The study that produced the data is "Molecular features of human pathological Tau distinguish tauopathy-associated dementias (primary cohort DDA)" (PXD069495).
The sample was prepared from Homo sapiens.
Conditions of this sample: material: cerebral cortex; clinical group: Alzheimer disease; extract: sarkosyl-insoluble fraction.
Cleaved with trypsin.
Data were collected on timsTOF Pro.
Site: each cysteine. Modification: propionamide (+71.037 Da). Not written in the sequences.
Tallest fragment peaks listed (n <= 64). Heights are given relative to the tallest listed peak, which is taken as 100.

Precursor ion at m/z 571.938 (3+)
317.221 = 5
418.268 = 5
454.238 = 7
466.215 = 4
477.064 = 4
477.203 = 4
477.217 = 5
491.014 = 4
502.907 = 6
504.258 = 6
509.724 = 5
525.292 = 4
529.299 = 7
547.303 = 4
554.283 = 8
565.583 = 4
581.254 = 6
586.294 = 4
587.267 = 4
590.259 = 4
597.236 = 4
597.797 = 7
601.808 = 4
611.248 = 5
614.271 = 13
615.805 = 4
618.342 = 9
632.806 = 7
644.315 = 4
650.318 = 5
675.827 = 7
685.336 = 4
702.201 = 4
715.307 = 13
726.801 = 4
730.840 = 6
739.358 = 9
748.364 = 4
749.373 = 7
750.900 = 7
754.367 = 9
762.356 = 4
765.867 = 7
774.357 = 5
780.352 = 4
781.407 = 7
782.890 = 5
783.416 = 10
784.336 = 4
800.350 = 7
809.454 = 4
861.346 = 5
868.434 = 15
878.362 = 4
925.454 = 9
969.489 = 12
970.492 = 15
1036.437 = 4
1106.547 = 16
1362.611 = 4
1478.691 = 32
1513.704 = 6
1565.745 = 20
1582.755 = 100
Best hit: MSQNFHTSYAETLGK (very high, 99%)
Chemical formula: C74H112N20O25S
Intensity explained: 48%
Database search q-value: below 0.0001
Protein: Microtubule-actin cross-linking factor 1, isoforms 1/2/3/4/5 (MACF1, Q9UPN3)
Residues: 646-660
Taxon: Homo sapiens
Order not shown by the fragments: Q3-F5, L13-G14
Fragment annotation: y3 (317.221); y4 (418.268); y5-H2O (529.299); y5 (547.303); y6 (618.342); y12-NH3^2+ (675.827); y13-H2O^2+ (739.358); y13^2+ (748.364); y7 (781.407); b14^2+ (784.336); y8 (868.434); y9 (969.489); y10 (1106.547); y13-NH3 (1478.691); y14-NH3 (1565.745); y14 (1582.755)